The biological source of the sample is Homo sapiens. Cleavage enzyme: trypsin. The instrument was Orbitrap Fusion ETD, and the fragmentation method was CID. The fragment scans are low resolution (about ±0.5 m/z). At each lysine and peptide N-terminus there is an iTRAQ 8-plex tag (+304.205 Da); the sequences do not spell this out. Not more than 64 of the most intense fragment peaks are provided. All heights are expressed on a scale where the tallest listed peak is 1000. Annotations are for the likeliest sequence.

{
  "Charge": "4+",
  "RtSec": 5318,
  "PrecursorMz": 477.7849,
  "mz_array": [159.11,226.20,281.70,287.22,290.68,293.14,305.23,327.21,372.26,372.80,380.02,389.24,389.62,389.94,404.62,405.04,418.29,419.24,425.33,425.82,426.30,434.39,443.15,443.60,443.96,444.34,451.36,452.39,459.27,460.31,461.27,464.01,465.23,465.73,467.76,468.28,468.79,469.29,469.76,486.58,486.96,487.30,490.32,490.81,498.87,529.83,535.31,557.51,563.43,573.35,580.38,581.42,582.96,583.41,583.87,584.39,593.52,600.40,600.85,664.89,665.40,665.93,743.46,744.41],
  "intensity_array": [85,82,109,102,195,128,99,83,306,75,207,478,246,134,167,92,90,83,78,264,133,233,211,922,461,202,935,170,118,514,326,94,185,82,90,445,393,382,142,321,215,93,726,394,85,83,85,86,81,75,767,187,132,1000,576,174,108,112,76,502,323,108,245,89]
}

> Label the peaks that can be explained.
451.36 → y_1
580.38 → y_2
743.46 → y_3
372.26 → y_3++
465.23 → y_4++
529.83 → y_5++
418.29 → b_1
425.82 → b_2++
490.32 → b_3++
583.41 → b_4++
664.89 → b_5++
159.11 → immonium W
452.39 → y_1 M+1
581.42 → y_2 M+1
744.41 → y_3 M+1

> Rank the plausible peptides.
IKEWYEK - 99%

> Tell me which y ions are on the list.
y1, y2, y3, y4 and y5.

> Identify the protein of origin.
Keratin, type I cytoskeletal 10 (KRT10, P13645), residues 178 to 184.

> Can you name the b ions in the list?
b1, b2, b3, b4 and b5.